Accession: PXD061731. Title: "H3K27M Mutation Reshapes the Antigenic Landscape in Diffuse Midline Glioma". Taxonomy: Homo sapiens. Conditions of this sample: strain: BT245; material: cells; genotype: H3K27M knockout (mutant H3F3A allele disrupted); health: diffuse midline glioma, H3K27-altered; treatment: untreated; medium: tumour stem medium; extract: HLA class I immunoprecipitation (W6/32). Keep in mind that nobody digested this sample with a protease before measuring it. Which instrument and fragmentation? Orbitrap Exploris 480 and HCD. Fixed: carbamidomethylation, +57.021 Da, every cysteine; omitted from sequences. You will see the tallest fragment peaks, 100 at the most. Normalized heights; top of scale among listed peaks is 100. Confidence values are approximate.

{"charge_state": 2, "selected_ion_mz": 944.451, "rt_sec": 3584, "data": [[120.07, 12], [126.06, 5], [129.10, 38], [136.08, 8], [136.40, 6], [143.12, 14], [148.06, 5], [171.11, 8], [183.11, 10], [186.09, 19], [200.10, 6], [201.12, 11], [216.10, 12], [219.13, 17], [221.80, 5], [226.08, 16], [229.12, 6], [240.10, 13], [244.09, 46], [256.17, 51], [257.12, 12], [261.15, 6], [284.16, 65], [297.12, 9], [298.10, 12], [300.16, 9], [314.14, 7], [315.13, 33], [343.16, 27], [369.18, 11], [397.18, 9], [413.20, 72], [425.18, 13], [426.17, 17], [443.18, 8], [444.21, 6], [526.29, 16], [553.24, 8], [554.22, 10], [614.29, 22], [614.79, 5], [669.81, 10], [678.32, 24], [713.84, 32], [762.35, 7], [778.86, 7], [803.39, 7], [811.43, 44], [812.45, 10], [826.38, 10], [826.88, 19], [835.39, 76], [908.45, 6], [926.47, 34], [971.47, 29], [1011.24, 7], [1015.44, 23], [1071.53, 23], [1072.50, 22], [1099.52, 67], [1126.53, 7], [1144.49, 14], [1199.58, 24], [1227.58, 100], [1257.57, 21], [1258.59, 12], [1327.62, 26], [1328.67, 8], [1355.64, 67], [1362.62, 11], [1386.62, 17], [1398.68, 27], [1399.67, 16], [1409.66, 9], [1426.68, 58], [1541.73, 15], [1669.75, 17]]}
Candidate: (+42.01)-AGIELERCQQQANEVT
Certainty: very high, 99%
Mods: acetylation on the N-terminus
Molecular formula: C76H126N24O30S
Share of listed intensity explained: 72%
Bonds covered: 11 of 15
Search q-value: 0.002
From protein: Vesicle-associated membrane protein 5 (VAMP5, O95183)
Order not fixed by the main ion series: A1-I3, E6-R7, N13-E14
What each peak is: y1 (120.07); internal-GI-28 (143.12); internal-GI (171.11); internal-AN (186.09); internal-QA (200.10); y2-18 (201.12); internal-NE-28 (216.10); y2 (219.13); internal-NE-18 (226.08); internal-EV (229.12); internal-NE (244.09); a3 (256.17); internal-QQ (257.12); b3 (284.16); internal-ANE-18 (297.12); internal-GIE (300.16); internal-QAN (314.14); internal-ANE (315.13); internal-NEV (343.16); b4 (413.20); y4-18 (444.21); b5 (526.29); b10^2+ (614.29); b11-17^2+ (669.81); b11^2+ (678.32); b12^2+ (713.84); b13-17^2+ (762.35); b7 (811.43); b14-18^2+ (826.38); b14-17^2+ (826.88); b14^2+ (835.39); b8 (971.47); a9 (1071.53); b9 (1099.52); a10 (1199.58); b10 (1227.58); b11 (1355.64); y11 (1362.62); a12 (1398.68); b12-17 (1409.66); b12 (1426.68); b14 (1669.75)